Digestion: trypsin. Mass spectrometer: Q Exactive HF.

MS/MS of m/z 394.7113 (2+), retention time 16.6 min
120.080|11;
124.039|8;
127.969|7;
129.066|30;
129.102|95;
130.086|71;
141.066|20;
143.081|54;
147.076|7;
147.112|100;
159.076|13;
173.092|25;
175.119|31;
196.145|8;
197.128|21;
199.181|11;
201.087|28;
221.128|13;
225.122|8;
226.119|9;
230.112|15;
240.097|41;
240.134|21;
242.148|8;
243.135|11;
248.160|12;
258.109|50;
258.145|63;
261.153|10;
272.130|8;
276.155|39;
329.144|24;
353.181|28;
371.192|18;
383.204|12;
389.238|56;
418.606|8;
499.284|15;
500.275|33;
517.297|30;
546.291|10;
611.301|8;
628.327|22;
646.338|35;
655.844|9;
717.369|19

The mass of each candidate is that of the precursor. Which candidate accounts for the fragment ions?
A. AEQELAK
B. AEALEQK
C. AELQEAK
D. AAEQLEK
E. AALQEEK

D, namely AAEQLEK.

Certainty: very strong
Fragment assignments:
m/z 147.112: y1+
m/z 276.155: y2+
m/z 389.238: y3+
m/z 517.297: y4+
m/z 646.338: y5+
m/z 717.369: y6+
m/z 143.081: b2+
m/z 129.102: y1-H2O+
m/z 130.086: y1-NH3+
m/z 258.145: y2-H2O+
m/z 499.284: y4-H2O+
m/z 500.275: y4-NH3+
m/z 628.327: y5-H2O+
m/z 173.092: int. AE-CO
m/z 201.087: int. AE
m/z 225.122: int. LE-H2O
m/z 230.112: int. EQ-CO
m/z 240.097: int. EQ-H2O
m/z 242.148: int. QL
m/z 243.135: int. LE
m/z 258.109: int. EQ
m/z 329.144: int. AEQ
m/z 353.181: int. EQL-H2O
m/z 371.192: int. EQL